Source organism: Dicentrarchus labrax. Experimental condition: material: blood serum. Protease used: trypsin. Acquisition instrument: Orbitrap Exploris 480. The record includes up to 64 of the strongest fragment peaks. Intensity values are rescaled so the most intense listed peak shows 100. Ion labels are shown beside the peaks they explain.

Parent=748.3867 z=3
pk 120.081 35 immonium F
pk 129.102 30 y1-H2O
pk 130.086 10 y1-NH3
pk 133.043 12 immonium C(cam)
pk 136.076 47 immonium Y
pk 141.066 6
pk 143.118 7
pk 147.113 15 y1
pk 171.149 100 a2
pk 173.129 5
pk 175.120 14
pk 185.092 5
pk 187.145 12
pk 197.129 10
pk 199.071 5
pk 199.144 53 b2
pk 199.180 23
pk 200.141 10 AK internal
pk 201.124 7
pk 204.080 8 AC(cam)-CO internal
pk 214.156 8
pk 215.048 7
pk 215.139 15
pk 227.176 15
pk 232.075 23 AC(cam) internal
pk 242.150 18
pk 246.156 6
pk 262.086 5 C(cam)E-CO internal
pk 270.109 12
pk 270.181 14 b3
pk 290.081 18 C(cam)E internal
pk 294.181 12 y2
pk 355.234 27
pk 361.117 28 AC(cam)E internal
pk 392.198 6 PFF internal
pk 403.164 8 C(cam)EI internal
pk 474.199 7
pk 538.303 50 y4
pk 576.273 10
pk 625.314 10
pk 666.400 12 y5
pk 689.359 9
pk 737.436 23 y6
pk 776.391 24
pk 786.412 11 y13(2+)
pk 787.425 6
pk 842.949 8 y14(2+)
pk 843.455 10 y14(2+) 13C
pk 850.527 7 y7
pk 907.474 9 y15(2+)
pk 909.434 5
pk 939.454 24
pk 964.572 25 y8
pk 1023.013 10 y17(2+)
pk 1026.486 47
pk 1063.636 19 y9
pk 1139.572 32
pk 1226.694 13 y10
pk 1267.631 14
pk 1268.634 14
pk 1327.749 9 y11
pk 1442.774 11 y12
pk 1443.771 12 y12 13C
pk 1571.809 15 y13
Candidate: VVAC(cam)EIEDTYVNIAKPFFK
Posterior probability: 99%
PTMs: carbamidomethylation on C4 | Elemental formula: C104H159N23O30S | Calculated mass: 2242.1344 Da | Precursor mass error: +1.7 ppm | Explained intensity: 63% | Bond coverage: 16 of 18 | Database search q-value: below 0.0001 | Species: Dicentrarchus labrax | Residues whose order the peaks leave open: P16-F17
Likely also present: ILQLSYSLNSEAR, charge 2, m/z 747.40; its peaks: 175.120 = y1 | 227.176 = b2 | 246.156 = y2 | 355.234 = b3 | 576.273 = y5 | 689.359 = y6 | 776.391 = y7 | 939.454 = y8 | 1026.486 = y9 | 1139.572 = y10 | 1267.631 = y11